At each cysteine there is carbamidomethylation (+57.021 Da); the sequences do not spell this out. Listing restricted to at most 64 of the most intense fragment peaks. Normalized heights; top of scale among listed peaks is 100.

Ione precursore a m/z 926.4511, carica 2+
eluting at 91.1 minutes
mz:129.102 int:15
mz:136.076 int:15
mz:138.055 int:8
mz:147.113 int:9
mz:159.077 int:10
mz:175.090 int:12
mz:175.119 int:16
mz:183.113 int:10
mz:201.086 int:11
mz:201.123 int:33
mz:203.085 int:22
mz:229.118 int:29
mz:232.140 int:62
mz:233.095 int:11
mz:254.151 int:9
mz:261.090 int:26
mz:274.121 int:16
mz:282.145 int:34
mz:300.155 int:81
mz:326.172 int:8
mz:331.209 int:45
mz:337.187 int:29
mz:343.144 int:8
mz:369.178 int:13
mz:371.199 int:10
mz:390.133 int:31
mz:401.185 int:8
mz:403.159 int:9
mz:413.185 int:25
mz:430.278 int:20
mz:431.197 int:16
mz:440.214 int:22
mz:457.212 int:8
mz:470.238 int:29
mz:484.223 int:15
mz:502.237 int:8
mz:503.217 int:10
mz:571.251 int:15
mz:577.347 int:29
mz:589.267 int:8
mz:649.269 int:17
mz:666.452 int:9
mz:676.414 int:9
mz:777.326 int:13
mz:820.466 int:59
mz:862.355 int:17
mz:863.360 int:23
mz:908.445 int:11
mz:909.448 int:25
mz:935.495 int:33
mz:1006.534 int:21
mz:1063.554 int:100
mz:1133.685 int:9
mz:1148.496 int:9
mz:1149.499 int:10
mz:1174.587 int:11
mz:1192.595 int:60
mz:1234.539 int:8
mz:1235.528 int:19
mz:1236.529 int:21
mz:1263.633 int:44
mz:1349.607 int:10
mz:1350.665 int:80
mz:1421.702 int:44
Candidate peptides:
#1 EVAMASAEGADGSVFVVGR	99%
Modifications: none; Molecular formula: C78H126N22O28S; Precursor mass error: +2.4 ppm; Backbone bonds with an ion: 16 of 18; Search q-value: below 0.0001; Protein's organism: Nematostella vectensis; Neutral mass: 1850.888 Da; Residues the ladder does not order: E1-V2, G12-S13
Identified fragments:
175.119 → y1
232.140 → y2
331.209 → y3
430.278 → y4
577.347 → y5
676.414 → y6
820.466 → y8
935.495 → y9
1006.534 → y10
1063.554 → y11
1192.595 → y12
1263.633 → y13
1350.665 → y14
1421.702 → y15
229.118 → b2
300.155 → b3
431.197 → b4
502.237 → b5
589.267 → b6
1174.587 → y12-H2O
282.145 → b3-H2O
413.185 → b4-H2O
484.223 → b5-H2O
571.251 → b6-H2O
201.123 → a2
159.077 → internal-AS
175.090 → internal-AM-CO
201.086 → internal-AE
203.085 → internal-AM
274.121 → internal-AMA

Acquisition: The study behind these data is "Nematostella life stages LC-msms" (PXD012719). Organism: Nematostella vectensis. Protease used: trypsin. Fragmentation: HCD; instrument: Q Exactive.